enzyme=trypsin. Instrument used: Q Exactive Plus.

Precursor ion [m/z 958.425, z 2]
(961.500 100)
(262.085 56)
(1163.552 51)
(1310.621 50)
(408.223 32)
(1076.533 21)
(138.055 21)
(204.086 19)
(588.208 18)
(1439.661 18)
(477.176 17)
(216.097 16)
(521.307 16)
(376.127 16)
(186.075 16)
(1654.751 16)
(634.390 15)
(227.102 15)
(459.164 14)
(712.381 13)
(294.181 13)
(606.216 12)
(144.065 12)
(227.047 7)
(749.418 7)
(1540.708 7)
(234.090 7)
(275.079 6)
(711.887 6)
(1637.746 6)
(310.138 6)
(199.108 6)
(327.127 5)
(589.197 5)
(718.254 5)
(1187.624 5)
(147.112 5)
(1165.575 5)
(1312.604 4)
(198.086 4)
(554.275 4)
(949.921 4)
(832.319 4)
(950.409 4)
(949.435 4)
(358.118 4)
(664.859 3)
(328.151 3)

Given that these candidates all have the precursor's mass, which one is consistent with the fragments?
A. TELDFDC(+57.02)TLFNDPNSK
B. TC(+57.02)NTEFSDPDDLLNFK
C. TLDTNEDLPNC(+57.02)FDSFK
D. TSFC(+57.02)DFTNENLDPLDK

Choice B (TC(+57.02)NTEFSDPDDLLNFK). Matched fragment ions of the b and y series: 1 for A, 16 for B, 2 for C and 1 for D.

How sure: secure
Fragment assignments: y1 at 147.112, y2 at 294.181, y3 at 408.223, y4 at 521.307, y5 at 634.390, y6 at 749.418, y8 at 961.500, y10 at 1163.552, y11 at 1310.621, y12 at 1439.661, y13 at 1540.708, y14 at 1654.751, b2 at 262.085, b3 at 376.127, b4 at 477.176, b5 at 606.216, b3-H2O at 358.118, b4-H2O at 459.164, b5-H2O at 588.208, a2 at 234.090, internal NT-H2O at 198.086, internal NT at 216.097, internal C(+57.02)N at 275.079